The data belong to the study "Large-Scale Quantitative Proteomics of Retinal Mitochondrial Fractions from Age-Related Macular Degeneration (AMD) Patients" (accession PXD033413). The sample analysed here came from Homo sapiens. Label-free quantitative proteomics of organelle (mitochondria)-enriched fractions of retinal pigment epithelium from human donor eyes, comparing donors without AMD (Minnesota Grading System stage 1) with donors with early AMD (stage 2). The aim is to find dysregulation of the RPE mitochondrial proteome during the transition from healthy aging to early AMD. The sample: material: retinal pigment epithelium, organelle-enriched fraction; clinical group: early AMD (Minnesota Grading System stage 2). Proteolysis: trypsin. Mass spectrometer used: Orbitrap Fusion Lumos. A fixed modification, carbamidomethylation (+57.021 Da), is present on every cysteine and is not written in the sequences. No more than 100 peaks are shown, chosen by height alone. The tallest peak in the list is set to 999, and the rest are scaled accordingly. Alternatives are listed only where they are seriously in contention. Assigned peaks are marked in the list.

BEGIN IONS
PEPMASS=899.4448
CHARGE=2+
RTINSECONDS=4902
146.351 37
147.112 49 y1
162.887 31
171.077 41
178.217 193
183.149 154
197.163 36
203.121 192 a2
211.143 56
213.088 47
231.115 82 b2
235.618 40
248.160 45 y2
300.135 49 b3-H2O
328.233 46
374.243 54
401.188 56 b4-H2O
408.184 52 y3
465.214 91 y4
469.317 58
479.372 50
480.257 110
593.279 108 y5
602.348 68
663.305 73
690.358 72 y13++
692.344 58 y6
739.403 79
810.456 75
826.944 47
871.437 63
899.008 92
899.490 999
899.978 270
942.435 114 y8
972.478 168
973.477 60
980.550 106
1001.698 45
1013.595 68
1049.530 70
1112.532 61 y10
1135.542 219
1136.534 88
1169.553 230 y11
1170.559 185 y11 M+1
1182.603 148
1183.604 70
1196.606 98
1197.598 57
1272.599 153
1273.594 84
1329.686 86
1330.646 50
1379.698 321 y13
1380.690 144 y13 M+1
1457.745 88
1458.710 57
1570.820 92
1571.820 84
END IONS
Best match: MVSTPIGGLSYVQGCTK (confidence 99%)
PTMs: only the fixed ones
Precursor error: -2.8 ppm
Explained intensity: 29%
Backbone bonds with an ion: 11 of 16
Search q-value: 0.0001
Neutral mass: 1796.875 Da
Order taken from the database: M1-V2, S3-T4, P5-I6, G8-L9, S10-Y11